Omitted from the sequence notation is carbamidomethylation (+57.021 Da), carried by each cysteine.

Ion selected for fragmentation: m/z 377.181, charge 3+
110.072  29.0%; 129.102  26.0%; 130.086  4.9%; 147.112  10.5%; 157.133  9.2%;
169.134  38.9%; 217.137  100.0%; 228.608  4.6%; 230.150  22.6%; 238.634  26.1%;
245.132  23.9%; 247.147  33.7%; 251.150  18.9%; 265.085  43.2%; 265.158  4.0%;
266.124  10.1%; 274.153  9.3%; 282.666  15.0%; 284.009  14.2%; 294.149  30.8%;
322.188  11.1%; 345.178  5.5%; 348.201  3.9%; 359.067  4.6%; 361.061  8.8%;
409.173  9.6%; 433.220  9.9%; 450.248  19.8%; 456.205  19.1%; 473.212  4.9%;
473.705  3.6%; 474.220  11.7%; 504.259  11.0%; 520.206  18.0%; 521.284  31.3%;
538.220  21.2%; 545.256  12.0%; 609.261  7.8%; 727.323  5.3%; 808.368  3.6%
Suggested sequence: ALHQAAEDM(+15.99)K - 99%
Modified residues: oxidation on M9
Calculated mass: 1128.5234 Da
Bond coverage: 8 of 9
Protein match: Fatty acid desaturase 3 (FADS3, Q9Y5Q0)
Location: 117-126
Species: Homo sapiens
Neutral mass: 1128.521 Da
What each peak is: 110.072 (imm. H) | 129.102 (y(1)-H2O) | 130.086 (y(1)-NH3) | 147.112 (y(1)) | 157.133 (a(2)) | 230.150 (y(2)-CH4SO) | 294.149 (y(2)) | 322.188 (b(3)) | 345.178 (y(3)-CH4SO) | 409.173 (y(3)) | 433.220 (b(4)-NH3) | 450.248 (b(4)) | 473.212 (y(8)^2+) | 474.220 (y(4)-CH4SO) | 504.259 (b(5)-NH3) | 520.206 (y(4)-H2O) | 521.284 (b(5)) | 538.220 (y(4)) | 545.256 (y(5)-CH4SO) | 609.261 (y(5))

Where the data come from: The sample derives from Homo sapiens. The digesting enzyme was trypsin. Precursors were fragmented using HCD.